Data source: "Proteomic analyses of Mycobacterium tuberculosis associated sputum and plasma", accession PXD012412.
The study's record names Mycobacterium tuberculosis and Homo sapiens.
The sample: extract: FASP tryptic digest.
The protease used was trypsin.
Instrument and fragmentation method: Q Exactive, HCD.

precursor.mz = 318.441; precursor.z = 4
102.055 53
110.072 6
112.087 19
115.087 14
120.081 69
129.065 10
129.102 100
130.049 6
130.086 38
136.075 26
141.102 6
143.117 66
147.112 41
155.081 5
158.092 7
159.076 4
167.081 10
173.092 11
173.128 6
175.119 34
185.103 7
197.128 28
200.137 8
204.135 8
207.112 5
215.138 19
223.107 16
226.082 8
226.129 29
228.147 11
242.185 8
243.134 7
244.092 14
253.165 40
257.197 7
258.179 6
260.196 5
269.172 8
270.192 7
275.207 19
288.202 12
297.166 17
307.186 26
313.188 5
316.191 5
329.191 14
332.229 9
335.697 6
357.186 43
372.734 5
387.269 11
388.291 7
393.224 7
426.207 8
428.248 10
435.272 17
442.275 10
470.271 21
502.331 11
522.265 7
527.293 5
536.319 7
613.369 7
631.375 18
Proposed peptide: LRAE(+57.02)IENIKK (65%)
Peak identities:
* 102.055 = immonium E
* 112.087 = immonium R-NH3
* 129.102 = y1-H2O
* 130.086 = y1-NH3
* 147.112 = y1
* 253.165 = b2-NH3
* 257.197 = y2-H2O
* 258.179 = y2-NH3
* 270.192 = b2
* 275.207 = y2
* 307.186 = y5-H2O 2+
* 316.191 = y5 2+
* 372.734 = y6 2+
* 388.291 = y3
* 502.331 = y4
* 527.293 = b4
* 613.369 = y5-H2O
* 631.375 = y5